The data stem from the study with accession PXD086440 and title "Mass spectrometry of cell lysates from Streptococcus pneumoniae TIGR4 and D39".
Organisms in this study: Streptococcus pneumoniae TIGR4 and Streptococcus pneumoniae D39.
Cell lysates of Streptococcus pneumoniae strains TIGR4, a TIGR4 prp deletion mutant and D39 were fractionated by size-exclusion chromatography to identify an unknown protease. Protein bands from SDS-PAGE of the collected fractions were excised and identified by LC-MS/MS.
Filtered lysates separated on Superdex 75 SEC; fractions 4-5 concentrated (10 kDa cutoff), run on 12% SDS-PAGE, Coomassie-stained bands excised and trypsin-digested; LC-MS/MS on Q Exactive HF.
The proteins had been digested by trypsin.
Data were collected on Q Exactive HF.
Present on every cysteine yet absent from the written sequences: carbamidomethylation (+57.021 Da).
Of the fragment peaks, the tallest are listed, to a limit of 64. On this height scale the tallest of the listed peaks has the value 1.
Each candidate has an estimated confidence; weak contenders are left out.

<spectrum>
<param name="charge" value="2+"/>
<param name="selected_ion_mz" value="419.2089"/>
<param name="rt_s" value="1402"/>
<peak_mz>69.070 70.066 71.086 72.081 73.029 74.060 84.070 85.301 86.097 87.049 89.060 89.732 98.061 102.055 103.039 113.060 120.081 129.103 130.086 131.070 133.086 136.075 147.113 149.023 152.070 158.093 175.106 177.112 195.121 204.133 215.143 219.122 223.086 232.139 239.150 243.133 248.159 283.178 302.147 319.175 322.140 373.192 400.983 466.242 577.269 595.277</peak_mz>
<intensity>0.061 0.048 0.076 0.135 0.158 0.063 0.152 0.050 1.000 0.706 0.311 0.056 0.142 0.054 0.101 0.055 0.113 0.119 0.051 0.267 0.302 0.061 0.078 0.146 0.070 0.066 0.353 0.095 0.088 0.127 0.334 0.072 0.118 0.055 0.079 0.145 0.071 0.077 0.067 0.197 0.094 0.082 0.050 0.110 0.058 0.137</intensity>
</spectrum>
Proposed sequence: IEEFSGR (prob. 0.95)
Modified residues: none | Monoisotopic mass: 836.4028 Da | Mass error: +0.5 ppm | Intensity explained: 29% | Backbone bonds with an ion: 4 of 6 | Precursor neutral mass: 836.403 Da
Fragment ions: L/I immonium = 86.097, y3 = 319.175, b2 = 243.133, y5 = 595.277, F immonium = 120.081, y4 = 466.242, y3-NH3 = 302.147, y1-NH3 = 158.093, y5-H2O = 577.269, y2 = 232.139, E immonium = 102.055